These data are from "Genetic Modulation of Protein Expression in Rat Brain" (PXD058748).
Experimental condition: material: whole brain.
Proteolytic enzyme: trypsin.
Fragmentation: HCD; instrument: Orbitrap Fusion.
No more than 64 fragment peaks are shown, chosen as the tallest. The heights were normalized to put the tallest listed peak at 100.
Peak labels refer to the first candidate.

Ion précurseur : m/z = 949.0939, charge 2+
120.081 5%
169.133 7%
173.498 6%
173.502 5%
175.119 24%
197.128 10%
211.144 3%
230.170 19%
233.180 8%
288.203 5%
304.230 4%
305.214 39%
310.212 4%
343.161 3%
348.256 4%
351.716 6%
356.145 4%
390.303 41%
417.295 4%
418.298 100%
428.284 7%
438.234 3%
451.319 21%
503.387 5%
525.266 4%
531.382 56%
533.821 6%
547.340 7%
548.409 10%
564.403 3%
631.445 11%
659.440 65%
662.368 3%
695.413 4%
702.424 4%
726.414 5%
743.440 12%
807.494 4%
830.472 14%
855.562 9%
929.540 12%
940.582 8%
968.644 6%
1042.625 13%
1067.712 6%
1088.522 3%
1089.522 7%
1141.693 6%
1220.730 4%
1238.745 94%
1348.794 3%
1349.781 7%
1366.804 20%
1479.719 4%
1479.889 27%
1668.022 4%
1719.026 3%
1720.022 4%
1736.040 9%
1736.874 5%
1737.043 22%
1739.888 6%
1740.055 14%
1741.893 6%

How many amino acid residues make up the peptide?
The peptide has 15 residues.

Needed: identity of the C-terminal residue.
Arginine, symbol R.

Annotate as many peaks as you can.
mz,ion
175.119,y1
288.203,y2
743.440,y7
830.472,y8
929.540,y9
1042.625,y10
1141.693,y11
1238.745,y12
1366.804,y13
1479.889,y14
418.298,b1
531.382,b2
659.440,b3
855.562,b5
968.644,b6
1067.712,b7
726.414,y7-NH3
1220.730,y12-H2O
1348.794,y13-H2O
1349.781,y13-NH3
390.303,a1
503.387,a2
631.445,a3
940.582,precursor-NH3++
169.133,internal-PV-CO
197.128,internal-PV
310.212,internal-PVI
343.161,internal-PSGT
305.214,whole tag

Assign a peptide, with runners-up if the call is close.
(tmtpro)-LLQPVIVSPSGTILR
Match probability: 99%